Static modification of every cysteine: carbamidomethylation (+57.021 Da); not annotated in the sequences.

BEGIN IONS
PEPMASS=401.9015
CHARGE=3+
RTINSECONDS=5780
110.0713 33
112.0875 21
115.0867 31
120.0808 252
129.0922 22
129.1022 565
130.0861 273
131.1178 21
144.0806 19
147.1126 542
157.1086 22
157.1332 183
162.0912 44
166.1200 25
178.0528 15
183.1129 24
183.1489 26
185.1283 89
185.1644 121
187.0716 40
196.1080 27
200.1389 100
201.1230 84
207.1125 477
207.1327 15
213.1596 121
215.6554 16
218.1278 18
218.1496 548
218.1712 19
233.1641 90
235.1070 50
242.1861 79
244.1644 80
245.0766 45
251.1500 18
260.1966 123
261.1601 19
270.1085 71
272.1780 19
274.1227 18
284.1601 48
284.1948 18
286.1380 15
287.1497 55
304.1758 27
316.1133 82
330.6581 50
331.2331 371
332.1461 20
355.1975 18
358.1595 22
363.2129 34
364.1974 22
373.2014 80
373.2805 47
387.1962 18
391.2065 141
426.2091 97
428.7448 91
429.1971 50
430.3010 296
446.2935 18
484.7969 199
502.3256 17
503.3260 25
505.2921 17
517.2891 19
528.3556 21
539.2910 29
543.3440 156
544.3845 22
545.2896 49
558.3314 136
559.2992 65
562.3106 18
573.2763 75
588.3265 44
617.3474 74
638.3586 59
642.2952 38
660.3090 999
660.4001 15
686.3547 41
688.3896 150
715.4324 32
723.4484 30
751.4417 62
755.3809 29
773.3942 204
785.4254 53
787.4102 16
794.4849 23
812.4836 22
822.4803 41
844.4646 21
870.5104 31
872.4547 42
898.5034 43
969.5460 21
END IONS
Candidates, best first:
#1 SFRPGDIVLAK at M+1 (prob. 0.90)
#2 KKDSVDTVAIK (prob. 0.05)
Another sequence also explains some of the peaks.
PTMs: none
Monoisotopic mass: 1201.6819 Da
Share of listed intensity explained: 72%
Neutral mass: 1202.683 Da (M+1 peak)
Stretches of unproven order: G5-D6
Fragment matches (first sequence): 112.0875 immonium R-NH3, 120.0808 immonium F, 129.1022 y1-H2O, 130.0861 y1-NH3, 147.1126 y1, 157.1332 int. LA-CO, 166.1200 y3++, 185.1283 int. LA, 185.1644 int. IV-CO, 196.1080 b3++, 200.1389 y2-H2O, 201.1230 y2-NH3, 207.1125 a2, 213.1596 int. IV, 215.6554 y4++, 218.1496 y2, 235.1070 b2, 270.1085 int. PGD, 284.1948 int. VLA, 286.1380 int. GDI, 304.1758 int. FR, 330.6581 b6++, 331.2331 y3, 363.2129 a3, 373.2014 b3-H2O, 387.1962 b7++, 391.2065 b3, 426.2091 int. RPGD, 430.3010 y4, 484.7969 y9++, 558.3314 y10++, 642.2952 b6-H2O, 660.3090 b6, 715.4324 y7, 755.3809 b7-H2O, 773.3942 b7, 812.4836 y8, 844.4646 a8, 872.4547 b8

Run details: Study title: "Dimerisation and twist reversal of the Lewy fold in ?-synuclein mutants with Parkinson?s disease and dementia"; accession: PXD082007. Organism(s): Homo sapiens. The sample: material: brain; extract: sarkosyl-insoluble fraction; clinical group: Parkinson's disease; method: label-free LC-MS/MS, Q Exactive Plus. Peptides were generated by digestion with trypsin. Acquired with HCD fragmentation.